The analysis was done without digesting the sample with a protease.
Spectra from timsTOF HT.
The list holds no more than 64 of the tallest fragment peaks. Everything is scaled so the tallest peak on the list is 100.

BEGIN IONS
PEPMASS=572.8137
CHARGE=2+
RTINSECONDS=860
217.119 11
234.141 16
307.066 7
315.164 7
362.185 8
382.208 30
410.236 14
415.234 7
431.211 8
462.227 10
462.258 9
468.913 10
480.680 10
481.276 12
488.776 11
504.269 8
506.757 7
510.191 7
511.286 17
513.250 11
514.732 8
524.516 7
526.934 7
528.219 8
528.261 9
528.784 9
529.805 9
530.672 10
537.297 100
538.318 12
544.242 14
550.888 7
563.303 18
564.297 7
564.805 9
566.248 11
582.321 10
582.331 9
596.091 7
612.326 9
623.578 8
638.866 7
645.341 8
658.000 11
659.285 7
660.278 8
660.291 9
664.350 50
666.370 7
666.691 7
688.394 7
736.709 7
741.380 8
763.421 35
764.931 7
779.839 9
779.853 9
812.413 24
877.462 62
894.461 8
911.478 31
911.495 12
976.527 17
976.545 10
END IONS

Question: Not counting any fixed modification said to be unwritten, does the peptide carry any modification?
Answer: None.

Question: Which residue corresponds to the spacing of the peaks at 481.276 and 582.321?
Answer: A residue mass of 101.048, that of threonine (T), matches the observed gap of 101.045.

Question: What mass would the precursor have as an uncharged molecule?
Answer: M = (m/z − 1.00728) × 2 = 1143.613 Da.

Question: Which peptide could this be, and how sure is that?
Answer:
  APVNVTTEVKS, probability 99%

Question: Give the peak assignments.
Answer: [(234.141, "y2+"), (462.258, "y4+"), (563.303, "y5+"), (664.350, "y6+"), (763.421, "y7+"), (877.462, "y8+"), (976.527, "y9+"), (488.776, "y9++"), (537.297, "y10++"), (382.208, "b4+"), (481.276, "b5+"), (582.321, "b6+"), (812.413, "b8+"), (911.478, "b9+"), (217.119, "y2-NH3+"), (528.784, "y10-NH3++"), (894.461, "b9-NH3+"), (511.286, "b10-H2O++"), (564.297, "precursor-NH3++"), (315.164, "int. NVT"), (410.236, "int. PVNV"), (431.211, "int. VTTE")]

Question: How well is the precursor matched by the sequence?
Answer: Computed m/z 572.8141, giving -0.6 ppm error.

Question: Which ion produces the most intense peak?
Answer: The peak at m/z 537.297 belongs to y10++, i.e. the last 10 residues (PVNVTTEVKS), charge 2+.

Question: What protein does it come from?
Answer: Elongation factor 1-alpha 1 (Eef1a1, P10126), residues 281 to 291.

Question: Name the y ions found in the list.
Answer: y2, y4, y5, y6, y7, y8, y9 and y10.